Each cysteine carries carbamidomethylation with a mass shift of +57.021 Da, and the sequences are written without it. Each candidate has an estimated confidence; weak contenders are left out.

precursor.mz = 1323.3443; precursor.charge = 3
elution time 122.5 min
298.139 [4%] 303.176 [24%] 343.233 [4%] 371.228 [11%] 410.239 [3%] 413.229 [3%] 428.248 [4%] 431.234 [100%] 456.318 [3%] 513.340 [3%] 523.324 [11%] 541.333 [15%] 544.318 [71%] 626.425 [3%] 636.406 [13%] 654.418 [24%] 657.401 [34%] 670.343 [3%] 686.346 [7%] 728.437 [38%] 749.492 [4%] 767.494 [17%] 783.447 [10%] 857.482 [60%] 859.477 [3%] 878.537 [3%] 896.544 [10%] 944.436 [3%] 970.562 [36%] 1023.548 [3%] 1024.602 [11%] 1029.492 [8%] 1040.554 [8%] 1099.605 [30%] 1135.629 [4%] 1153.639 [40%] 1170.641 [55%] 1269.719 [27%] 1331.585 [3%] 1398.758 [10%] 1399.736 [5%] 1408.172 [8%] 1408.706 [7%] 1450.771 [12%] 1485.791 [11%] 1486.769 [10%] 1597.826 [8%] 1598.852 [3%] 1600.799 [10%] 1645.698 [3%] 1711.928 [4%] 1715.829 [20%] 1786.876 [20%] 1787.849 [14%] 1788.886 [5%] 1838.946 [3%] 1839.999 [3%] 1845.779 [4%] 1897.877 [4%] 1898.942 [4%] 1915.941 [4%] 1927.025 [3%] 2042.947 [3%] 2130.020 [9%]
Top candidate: LSAVLGLLEQEPEAFLQSGAQADDSEVAEIEALIQQR
Certainty: 0.90
Not ruled out: LSAVGLLLEQEPEAFLQSGAQADDSEVAEIEALIQQR, 0.05
These differ by one swap of neighbours.
Modifications: none
Matched intensity: 85%
Bond coverage: 25 of 36
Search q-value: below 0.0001
Taxon: Escherichia coli
Observed mass: 3967.011 Da
Fragment matches for the leading candidate: 298.14 -> internal PEA; 303.18 -> y2; 343.23 -> a4; 371.23 -> b4; 431.23 -> y3; 513.34 -> a6; 523.32 -> b6-H2O; 541.33 -> b6; 544.32 -> y4; 626.43 -> a7; 636.41 -> b7-H2O; 654.42 -> b7; 657.40 -> y5; 686.35 -> internal PEAFLQ; 728.44 -> y6; 749.49 -> b8-H2O; 767.49 -> b8; 857.48 -> y7; 878.54 -> b9-H2O; 896.54 -> b9; 970.56 -> y8; 1024.60 -> b10; 1099.61 -> y9; 1135.63 -> b11-H2O; 1153.64 -> b11; 1170.64 -> y10; 1269.72 -> y11; 1398.76 -> y12; 1408.17 -> y26++; 1450.77 -> b14; 1485.79 -> y13; 1597.83 -> b15; 1600.80 -> y14; 1715.83 -> y15; 1786.88 -> y16; 2130.02 -> y20

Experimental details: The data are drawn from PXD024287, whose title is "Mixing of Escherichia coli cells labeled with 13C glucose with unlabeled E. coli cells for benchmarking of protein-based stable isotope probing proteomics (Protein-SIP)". This one is from Escherichia coli. Sample conditions: strain: K-12; material: cell pellet; medium: M9 minimal medium with glucose. The proteins were cleaved with trypsin. Instrument: Q Exactive Plus, HCD.